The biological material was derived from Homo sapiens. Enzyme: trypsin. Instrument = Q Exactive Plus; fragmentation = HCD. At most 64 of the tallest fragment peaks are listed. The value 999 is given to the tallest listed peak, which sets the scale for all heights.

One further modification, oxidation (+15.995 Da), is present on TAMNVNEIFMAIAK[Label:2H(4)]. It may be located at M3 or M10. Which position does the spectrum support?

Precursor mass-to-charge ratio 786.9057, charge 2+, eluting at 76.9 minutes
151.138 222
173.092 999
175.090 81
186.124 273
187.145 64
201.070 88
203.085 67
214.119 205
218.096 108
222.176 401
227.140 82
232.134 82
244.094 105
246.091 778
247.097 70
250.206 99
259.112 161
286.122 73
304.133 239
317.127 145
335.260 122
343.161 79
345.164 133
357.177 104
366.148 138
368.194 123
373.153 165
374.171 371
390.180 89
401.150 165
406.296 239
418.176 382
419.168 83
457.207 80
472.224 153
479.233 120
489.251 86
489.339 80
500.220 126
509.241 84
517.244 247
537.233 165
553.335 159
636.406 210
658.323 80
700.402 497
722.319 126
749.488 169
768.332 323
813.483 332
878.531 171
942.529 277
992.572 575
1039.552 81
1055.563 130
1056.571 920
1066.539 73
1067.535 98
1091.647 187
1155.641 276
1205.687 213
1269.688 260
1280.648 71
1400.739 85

Site = M10; peptide = TAMNVNEIFM[Oxidation]AIAK[Label:2H(4)]. A modification at M10 accounts for b4 at 418.176, y6 at 700.402 and y9 at 1056.571, whereas one at M3 does not.

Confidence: 0.99
Fragment matches:
151.138  y1
222.176  y2
335.260  y3
406.296  y4
553.335  y5
700.402  y6
813.483  y7
942.529  y8
1056.571  y9
1155.641  y10
1269.688  y11
173.092  b2
304.133  b3
418.176  b4
517.244  b5
636.406  y6-CH4SO
749.488  y7-CH4SO
878.531  y8-CH4SO
992.572  y9-CH4SO
1039.552  y9-NH3
1091.647  y10-CH4SO
1205.687  y11-CH4SO
286.122  b3-H2O
401.150  b4-NH3
500.220  b5-NH3
390.180  a4
489.251  a5
175.090  int. AM-CO
186.124  int. NV-CO
203.085  int. AM
214.119  int. NV
218.096  int. MN-CO
244.094  int. NE
246.091  int. MN
317.127  int. AMN
343.161  int. VNE
357.177  int. NEI
366.148  int. FM[Oxidation]A
457.207  int. NVNE
479.233  int. IFM[Oxidation]A